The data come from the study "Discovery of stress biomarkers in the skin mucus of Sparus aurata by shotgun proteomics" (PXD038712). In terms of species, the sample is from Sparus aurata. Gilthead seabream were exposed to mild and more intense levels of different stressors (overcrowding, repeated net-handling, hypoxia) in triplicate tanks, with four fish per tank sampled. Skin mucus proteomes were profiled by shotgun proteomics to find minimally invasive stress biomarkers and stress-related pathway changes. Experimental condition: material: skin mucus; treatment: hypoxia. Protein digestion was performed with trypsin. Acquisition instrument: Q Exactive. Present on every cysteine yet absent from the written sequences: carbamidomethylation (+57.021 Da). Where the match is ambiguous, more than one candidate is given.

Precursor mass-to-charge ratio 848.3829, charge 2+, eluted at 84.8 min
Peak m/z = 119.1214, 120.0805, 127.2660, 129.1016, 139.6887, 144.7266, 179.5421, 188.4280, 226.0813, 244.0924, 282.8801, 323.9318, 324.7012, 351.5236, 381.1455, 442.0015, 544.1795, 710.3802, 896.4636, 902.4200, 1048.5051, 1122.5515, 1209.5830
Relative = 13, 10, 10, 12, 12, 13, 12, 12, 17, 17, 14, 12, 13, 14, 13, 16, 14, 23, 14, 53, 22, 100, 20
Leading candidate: ENNESPEWSFTTVR
Estimated confidence: 90%
Lower-ranked matches: none close
Elemental formula: C73H106N20O27 | Calculated mass: 1694.7536 Da | Mass error: -1.4 ppm | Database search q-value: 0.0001 | Species: Sparus aurata
Fragment annotation: 120.0805: immonium F; 226.0813: b2-H2O+; 244.0924: b2+; 710.3802: y6+; 896.4636: y7+; 1122.5515: y9+; 1209.5830: y10+